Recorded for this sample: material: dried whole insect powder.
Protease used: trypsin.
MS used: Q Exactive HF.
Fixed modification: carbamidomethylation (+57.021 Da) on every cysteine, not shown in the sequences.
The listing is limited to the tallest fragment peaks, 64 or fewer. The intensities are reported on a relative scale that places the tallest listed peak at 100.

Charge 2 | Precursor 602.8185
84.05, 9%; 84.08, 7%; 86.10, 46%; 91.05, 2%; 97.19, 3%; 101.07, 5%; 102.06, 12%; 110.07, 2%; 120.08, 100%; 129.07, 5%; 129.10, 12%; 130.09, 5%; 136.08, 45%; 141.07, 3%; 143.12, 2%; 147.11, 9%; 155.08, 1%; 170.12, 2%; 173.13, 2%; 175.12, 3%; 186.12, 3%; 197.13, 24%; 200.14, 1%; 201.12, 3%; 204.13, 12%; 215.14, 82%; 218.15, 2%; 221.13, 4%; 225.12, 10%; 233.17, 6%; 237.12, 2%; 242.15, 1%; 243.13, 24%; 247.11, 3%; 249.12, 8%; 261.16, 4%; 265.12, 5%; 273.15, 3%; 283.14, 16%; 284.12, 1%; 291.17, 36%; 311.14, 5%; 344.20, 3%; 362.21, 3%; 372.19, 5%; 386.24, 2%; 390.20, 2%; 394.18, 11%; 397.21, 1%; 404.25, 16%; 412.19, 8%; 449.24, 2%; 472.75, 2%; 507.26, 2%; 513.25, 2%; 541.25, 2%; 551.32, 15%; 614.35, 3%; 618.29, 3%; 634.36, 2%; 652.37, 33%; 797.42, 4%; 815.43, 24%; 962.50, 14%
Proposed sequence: ELFYTFLSGK
Est. probability: 0.99
Other contenders: nothing close
Chemical formula: C59H85N11O16
Calculated monoisotopic mass: 1203.6176 Da
Precursor error: +4.0 ppm
Backbone bonds with an ion: 8 of 9
Observed mass: 1203.622 Da
Annotation: 84.05 [imm E-H2O], 84.08 [imm K-NH3], 86.10 [imm L/I], 102.06 [a1], 120.08 [imm F], 129.10 [y1-H2O], 130.09 [y1-NH3], 136.08 [imm Y], 147.11 [y1], 173.13 [internal LS-CO], 186.12 [y2-H2O], 201.12 [internal LS], 204.13 [y2], 215.14 [a2], 221.13 [internal TF-CO], 225.12 [b2-H2O], 233.17 [internal LF-CO], 237.12 [internal YT-CO], 243.13 [b2], 247.11 [internal YT-H2O], 249.12 [internal TF], 261.16 [internal LF], 265.12 [internal YT], 273.15 [y3-H2O], 283.14 [internal FY-CO], 291.17 [y3], 311.14 [internal FY], 362.21 [a3], 372.19 [b3-H2O], 386.24 [y4-H2O], 390.20 [b3], 394.18 [internal FYT-H2O], 404.25 [y4], 412.19 [internal FYT], 449.24 [internal TFLS], 472.75 [y8-H2O^2], 551.32 [y5], 634.36 [y6-H2O], 652.37 [y6], 797.42 [y7-H2O], 815.43 [y7], 962.50 [y8]